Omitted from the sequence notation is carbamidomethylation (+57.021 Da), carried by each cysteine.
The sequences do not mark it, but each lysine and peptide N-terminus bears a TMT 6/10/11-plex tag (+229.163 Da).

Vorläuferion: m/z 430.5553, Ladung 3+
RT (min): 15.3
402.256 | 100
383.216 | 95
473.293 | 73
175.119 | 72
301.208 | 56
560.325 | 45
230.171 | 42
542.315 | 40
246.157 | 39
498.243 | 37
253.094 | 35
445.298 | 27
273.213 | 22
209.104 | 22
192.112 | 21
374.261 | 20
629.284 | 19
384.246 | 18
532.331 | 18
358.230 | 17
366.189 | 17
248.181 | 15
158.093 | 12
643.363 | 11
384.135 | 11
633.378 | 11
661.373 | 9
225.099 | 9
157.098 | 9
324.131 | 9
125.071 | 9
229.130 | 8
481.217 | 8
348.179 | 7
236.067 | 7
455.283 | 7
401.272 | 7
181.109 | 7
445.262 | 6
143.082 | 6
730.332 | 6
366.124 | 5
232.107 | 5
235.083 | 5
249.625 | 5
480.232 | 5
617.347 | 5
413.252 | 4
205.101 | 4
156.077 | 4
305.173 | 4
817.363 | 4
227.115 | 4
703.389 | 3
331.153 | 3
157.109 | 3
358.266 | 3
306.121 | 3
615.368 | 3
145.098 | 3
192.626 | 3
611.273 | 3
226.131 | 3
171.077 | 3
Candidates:
- ATASTMDHAR - 99%
Modified residues: only the fixed ones; Formula: C49[13C]4H89N16[15N]O18S; Calculated monoisotopic mass: 1288.6397 Da; Intensity explained: 86%; Bond coverage: 9 of 9; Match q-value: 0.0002; Protein: Myelin basic protein (Mbp, P04370); Location: 148-157; Protein's organism: Mus musculus; Measured neutral mass: 1288.644 Da; Cleavage: one end was not made by the enzyme
Annotation: y1 (175.12) | y2 (246.16) | y3 (383.22) | y3++ (192.11) | y4 (498.24) | y4++ (249.63) | y5 (629.28) | y6 (730.33) | y7 (817.36) | b1 (301.21) | b2 (402.26) | b3 (473.29) | b4 (560.33) | b5 (661.37) | y1-H2O (157.11) | y1-NH3 (158.09) | y2-NH3 (229.13) | y3-NH3 (366.19) | y4-H2O (480.23) | y4-NH3 (481.22) | y5-H2O (611.27) | b2-H2O (384.25) | b3-H2O (455.28) | b4-H2O (542.32) | b5-H2O (643.36) | a1 (273.21) | a2 (374.26) | a3 (445.30) | a4 (532.33) | a5 (633.38) | int(HA-CO) (181.11) | int(HA) (209.10) | int(DH-CO) (225.10) | int(DH) (253.09) | int(DHA) (324.13) | int(MDH) (384.14) | tag ion (230.17)

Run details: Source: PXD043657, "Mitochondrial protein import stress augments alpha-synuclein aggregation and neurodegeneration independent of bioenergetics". The sample originates from Mus musculus. Recorded for this sample: material: spinal cord, Triton X-100 insoluble fraction; extract: 0.5% Triton X-100 insoluble fraction. The digesting enzyme was trypsin. Instrument of acquisition: Orbitrap Fusion Lumos.